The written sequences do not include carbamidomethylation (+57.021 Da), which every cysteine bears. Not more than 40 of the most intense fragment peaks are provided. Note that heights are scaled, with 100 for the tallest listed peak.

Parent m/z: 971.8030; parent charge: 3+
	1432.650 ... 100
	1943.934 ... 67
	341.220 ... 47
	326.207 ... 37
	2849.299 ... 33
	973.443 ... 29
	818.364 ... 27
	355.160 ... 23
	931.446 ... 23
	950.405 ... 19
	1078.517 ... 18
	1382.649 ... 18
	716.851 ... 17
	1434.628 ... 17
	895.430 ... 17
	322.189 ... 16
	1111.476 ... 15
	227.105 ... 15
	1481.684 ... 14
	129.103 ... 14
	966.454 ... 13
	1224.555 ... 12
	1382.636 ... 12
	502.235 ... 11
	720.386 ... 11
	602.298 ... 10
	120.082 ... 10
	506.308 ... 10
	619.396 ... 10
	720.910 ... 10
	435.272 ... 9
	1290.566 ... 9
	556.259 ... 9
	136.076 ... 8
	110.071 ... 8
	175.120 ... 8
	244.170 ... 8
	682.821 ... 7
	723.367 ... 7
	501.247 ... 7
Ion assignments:
  1432.650 y12
  341.220 y3
  818.364 y7
  355.160 internal PEQ
  931.446 y8
  1078.517 y9
  1382.649 b13
  716.851 y12²⁺
  322.189 b3
  227.105 internal PE
  129.103 y1-H2O
  602.298 y5
  120.082 immonium F
  506.308 b5
  619.396 b6
  435.272 b4
  556.259 b10²⁺
  110.071 immonium H
  244.170 y2
  682.821 b13-H2O²⁺
  501.247 y4
First choice: AIHIALDCCGLTGVPEQFLTDTCPPK
ID confidence: near certain
Competing matches: none
Mods: only the fixed ones; Elemental formula: C126H201N33O40S3; Monoisotopic mass: 2912.3871 Da; Error: +0.0 ppm; Protein match: CD9 antigen (CD9, P30932); Residues the ladder does not order: A1-H3, D7-G10, L11-G13, P15-Q17, T20-D21, P25-K26

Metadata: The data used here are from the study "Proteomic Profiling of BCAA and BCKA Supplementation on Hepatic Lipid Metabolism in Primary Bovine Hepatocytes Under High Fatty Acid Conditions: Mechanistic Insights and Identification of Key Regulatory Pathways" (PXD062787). The sample analysed here came from Bos taurus. The sample: material: primary hepatocytes; treatment: BCAA supplementation (33% extra valine, leucine, isoleucine); medium: serum-free medium mimicking early postpartum plasma with 1 mM fatty acids; time: 72 h. Cleavage enzyme: trypsin. These spectra were measured on Q Exactive.